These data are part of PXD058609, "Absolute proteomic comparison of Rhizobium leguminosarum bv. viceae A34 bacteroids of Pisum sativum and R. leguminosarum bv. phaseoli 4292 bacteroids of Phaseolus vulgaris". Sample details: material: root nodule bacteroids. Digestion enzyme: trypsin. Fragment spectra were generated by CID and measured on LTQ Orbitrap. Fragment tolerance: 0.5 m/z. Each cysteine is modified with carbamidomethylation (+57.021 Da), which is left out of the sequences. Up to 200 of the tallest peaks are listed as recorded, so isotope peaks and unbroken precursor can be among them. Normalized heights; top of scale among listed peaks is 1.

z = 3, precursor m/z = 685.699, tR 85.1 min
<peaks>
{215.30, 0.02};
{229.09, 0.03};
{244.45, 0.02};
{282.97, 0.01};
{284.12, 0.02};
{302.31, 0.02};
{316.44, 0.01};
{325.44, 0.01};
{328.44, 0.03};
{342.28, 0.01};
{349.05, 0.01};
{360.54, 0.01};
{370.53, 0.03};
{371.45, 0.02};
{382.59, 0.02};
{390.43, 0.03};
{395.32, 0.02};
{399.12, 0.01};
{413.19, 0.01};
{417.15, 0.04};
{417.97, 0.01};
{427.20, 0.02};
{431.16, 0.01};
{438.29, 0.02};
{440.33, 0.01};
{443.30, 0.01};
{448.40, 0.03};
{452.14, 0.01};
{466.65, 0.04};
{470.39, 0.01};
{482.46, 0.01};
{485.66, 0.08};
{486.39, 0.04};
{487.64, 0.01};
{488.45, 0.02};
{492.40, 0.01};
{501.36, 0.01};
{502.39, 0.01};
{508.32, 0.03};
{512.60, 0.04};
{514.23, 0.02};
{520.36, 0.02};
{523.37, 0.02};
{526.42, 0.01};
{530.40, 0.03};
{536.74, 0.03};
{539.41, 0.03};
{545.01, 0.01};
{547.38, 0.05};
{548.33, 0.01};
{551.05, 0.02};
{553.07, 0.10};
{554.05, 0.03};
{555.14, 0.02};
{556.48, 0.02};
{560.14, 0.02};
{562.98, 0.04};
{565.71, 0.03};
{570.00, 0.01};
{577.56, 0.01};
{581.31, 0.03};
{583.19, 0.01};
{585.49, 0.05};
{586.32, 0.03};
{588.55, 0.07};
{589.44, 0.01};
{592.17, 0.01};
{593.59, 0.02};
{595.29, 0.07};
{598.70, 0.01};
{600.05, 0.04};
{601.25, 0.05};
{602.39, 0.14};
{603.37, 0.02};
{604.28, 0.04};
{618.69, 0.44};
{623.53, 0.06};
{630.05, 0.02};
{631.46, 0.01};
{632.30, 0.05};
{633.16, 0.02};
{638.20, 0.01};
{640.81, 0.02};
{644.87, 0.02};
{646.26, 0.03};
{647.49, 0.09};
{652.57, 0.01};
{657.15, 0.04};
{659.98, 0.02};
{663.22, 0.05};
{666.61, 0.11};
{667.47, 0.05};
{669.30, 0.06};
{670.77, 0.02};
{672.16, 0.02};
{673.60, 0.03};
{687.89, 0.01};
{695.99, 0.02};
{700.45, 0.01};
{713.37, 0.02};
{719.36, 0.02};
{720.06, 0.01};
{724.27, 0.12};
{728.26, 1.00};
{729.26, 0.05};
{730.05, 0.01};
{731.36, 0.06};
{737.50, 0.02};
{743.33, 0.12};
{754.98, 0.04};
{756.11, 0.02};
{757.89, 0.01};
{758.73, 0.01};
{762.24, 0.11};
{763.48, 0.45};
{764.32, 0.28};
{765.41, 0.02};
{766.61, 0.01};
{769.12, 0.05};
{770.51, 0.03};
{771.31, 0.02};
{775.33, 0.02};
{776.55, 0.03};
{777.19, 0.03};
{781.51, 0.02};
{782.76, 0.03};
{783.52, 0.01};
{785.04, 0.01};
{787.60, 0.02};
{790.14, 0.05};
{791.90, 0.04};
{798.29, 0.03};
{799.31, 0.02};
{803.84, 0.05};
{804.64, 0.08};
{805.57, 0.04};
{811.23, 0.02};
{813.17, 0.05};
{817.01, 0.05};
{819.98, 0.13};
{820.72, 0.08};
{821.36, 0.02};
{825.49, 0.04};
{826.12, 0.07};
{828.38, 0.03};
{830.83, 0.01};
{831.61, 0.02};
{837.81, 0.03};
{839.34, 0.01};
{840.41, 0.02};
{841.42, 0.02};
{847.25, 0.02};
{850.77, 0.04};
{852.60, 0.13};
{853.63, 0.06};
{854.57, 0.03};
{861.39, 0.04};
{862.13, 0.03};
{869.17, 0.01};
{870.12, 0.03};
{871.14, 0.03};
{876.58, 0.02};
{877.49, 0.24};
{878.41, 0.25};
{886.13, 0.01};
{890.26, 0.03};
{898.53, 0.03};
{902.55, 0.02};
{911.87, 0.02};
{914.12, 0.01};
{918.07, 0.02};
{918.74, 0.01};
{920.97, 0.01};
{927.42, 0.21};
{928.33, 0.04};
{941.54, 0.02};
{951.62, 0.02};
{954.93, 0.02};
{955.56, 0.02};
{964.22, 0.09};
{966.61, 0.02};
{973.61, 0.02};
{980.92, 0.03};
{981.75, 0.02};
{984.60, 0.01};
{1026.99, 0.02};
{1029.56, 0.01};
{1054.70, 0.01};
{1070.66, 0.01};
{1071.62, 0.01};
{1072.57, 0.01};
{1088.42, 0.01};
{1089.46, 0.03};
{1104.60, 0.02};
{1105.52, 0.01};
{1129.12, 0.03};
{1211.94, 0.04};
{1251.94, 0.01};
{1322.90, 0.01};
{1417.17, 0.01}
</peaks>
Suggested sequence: SDVDLAPLRHVADAFMLGK - 99%
Modified residues: none; Chemical formula: C91H147N25O27S; Theoretical neutral mass: 2054.0619 Da; Observed mass: 2054.075 Da; Residues the ladder does not order: S1-D2, P7-H10, A12-D13, A14-F15, M16-K19
Labelled peaks: [(728.26, "y13^2+"), (763.48, "y14^2+"), (618.69, "y17^3+"), (877.49, "y16^2+"), (927.42, "y17^2+"), (602.39, "b11^2+"), (819.98, "y15^2+"), (852.60, "y8"), (666.61, "y6"), (553.07, "b10^2+"), (804.64, "b15^2+"), (853.63, "y8 M+1"), (667.47, "y6 M+1"), (417.15, "b4"), (530.40, "b5"), (448.40, "y4"), (951.62, "y9"), (417.97, "b4 M+1")]